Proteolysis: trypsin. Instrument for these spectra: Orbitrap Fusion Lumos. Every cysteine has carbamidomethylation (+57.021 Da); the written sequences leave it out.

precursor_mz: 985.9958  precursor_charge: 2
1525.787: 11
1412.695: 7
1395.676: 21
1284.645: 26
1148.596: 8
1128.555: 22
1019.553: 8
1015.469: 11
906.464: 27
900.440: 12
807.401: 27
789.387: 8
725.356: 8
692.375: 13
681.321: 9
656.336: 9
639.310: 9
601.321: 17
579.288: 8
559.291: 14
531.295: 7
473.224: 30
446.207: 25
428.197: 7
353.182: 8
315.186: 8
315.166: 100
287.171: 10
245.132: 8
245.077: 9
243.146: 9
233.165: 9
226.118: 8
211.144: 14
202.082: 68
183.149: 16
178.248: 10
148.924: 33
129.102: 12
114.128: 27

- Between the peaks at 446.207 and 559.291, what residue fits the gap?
  The residue matching the gap of 113.084 is leucine or isoleucine (L/I), residue mass 113.084.

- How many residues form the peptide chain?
  18 amino acid residues.

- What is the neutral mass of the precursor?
  1969.977 Da [(m/z − 1.00728) × 2].

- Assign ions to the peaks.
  {"y4": 473.224, "y5 +K": 601.321, "y8 +NAN": 900.440, "y9 +D": 1015.469, "y10 +I": 1128.555, "y12 +GV": 1284.645, "y13 +Q": 1412.695, "y14 +L": 1525.787, "b2 +SN": 202.082, "b3 +L": 315.166, "b4 +M": 446.207, "b5 +L": 559.291, "y2-18": 245.077, "y13-17": 1395.676, "b4-18": 428.197, "a3": 287.171, "a5": 531.295, "internal-PI-28": 183.149, "internal-PI": 211.144, "internal-NK": 243.146, "internal-LM": 245.132}

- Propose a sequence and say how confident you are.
  1. SNLMLQGVIDNANKPIED (confidence 99%)

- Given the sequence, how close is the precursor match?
  Theory gives m/z 985.9962; the error is then -0.4 ppm.

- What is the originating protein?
  Aminopeptidase (CTM59_12260, A0A0H5B800), residues 130 to 147; number of other genes with the same peptide: 6.